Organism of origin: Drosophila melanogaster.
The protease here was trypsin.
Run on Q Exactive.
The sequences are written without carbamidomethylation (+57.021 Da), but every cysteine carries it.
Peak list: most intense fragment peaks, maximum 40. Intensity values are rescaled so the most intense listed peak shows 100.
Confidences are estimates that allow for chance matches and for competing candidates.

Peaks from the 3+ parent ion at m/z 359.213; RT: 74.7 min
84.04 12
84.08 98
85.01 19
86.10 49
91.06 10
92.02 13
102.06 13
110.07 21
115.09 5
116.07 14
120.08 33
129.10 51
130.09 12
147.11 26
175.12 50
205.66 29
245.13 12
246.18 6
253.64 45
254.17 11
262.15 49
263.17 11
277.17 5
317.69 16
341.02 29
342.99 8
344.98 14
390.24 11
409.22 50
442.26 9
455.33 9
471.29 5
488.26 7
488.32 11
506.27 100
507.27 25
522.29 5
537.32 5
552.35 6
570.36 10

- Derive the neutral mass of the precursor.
  The m/z less the proton mass (1.00728), all multiplied by 3, is 1074.617 Da.

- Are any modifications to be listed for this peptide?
  No, none to report.

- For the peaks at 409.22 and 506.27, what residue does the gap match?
  Observed 97.05, residue mass 97.05, matched to proline (P).

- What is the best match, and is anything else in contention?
  KKVVDPFSR 0.99

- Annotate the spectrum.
  Imm-K-NH3 84.08, Imm-F 120.08, b2++ 129.10, y1 175.12, y2-NH3 245.13, y4++ 253.64, y2 262.15, b5-NH3++ 277.17, y3 409.22, internal KVVD 442.26, b4 455.33, y4-H2O 488.26, y4 506.27, b5-H2O 552.35, b5 570.36